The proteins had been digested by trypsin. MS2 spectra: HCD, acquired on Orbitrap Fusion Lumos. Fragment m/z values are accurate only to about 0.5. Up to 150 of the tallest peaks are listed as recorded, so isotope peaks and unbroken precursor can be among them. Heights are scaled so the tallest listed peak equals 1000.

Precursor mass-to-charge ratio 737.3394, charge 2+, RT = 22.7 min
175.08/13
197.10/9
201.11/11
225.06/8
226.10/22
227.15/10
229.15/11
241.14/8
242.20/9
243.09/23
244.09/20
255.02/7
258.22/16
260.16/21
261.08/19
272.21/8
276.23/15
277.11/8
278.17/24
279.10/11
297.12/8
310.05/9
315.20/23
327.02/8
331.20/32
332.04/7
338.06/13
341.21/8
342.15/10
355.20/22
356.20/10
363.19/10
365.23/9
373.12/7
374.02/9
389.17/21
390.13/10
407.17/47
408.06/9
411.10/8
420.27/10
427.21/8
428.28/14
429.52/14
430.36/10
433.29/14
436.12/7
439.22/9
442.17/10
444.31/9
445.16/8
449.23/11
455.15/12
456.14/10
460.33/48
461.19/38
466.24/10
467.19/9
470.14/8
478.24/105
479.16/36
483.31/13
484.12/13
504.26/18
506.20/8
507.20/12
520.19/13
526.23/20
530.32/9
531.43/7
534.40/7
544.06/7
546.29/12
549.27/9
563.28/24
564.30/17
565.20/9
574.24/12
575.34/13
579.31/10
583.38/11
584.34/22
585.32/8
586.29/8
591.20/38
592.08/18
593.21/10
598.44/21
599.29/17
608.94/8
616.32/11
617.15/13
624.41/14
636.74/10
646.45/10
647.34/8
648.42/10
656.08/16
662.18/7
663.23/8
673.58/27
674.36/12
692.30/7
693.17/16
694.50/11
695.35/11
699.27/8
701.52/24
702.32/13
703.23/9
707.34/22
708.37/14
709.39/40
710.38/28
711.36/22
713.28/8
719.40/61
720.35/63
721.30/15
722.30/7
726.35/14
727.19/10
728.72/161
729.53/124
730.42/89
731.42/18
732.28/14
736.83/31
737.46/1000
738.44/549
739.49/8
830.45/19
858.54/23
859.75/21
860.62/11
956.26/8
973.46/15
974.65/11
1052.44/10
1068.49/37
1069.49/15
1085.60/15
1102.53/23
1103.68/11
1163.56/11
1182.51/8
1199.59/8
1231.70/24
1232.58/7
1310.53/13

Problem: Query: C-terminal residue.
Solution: Lysine [K].

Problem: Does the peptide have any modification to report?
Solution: The answer is no.

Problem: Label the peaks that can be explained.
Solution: y2 = 276.23, y3 = 389.17, y4 = 504.26, y6 = 730.42, y7 = 858.54, y8 = 973.46, y9 = 1102.53, y10 = 1231.70, y11^2 = 673.58, b2 = 243.09, y2-H2O = 258.22, y8-H2O^2 = 478.24, b2-H2O = 225.06, b2-NH3 = 226.10, b3-NH3 = 355.20, b4-H2O = 483.31, b6-H2O = 726.35, b9-NH3 = 1068.49, b11-NH3 = 1310.53, p-H2O^2 = 728.72, y6 iso1 = 731.42, y8 iso1 = 974.65, b9-NH3 iso1 = 1069.49, y9 iso1 = 1103.68, y10 iso1 = 1232.58

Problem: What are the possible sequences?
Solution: QNEEDKPEDLEK
Chance of being right: 0.99

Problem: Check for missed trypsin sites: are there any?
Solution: None.

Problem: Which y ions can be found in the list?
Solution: y2, y3, y4, y6, y7, y8, y9, y10 and y11.

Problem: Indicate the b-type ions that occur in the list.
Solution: b2.

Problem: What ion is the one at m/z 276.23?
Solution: m/z 276.23: y2, the last 2 residues (EK), charge 1+.